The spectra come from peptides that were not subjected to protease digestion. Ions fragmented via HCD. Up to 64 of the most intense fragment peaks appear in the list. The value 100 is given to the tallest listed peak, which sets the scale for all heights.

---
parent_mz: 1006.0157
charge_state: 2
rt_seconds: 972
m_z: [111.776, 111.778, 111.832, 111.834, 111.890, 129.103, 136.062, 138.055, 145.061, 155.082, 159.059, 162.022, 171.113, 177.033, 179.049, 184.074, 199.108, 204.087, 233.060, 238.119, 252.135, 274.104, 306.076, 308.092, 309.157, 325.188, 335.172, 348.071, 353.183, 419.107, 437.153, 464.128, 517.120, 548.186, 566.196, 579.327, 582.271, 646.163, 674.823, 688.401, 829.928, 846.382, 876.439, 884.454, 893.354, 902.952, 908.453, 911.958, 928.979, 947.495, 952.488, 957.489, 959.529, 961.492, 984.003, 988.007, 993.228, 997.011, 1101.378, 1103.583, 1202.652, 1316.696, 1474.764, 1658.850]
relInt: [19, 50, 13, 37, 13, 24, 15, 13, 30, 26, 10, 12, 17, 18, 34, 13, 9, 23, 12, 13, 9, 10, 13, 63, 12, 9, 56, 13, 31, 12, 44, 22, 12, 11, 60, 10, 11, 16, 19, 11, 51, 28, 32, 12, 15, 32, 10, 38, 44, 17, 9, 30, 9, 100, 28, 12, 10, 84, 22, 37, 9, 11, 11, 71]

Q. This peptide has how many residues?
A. Residues: 22.

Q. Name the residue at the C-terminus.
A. Alanine (A).

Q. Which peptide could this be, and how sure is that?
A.
#1 PGPTPSGTNVGSSGRSPSKAVA - very high

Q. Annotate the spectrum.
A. [(961.49, "b21^2"), (997.01, "parent-18^2"), (1658.85, "y18"), (335.17, "b4-18"), (829.93, "y18^2"), (928.98, "y20^2"), (911.96, "b20^2"), (1103.58, "y12"), (876.44, "b19^2"), (902.95, "b20-18^2"), (353.18, "b4"), (145.06, "internal SG"), (957.49, "y21^2"), (155.08, "b2"), (171.11, "y2-18"), (1316.70, "y14"), (1474.76, "y16"), (908.45, "b10"), (959.53, "y10"), (199.11, "internal PT"), (252.14, "b3"), (952.49, "b21-18^2"), (1202.65, "y13"), (325.19, "a4")]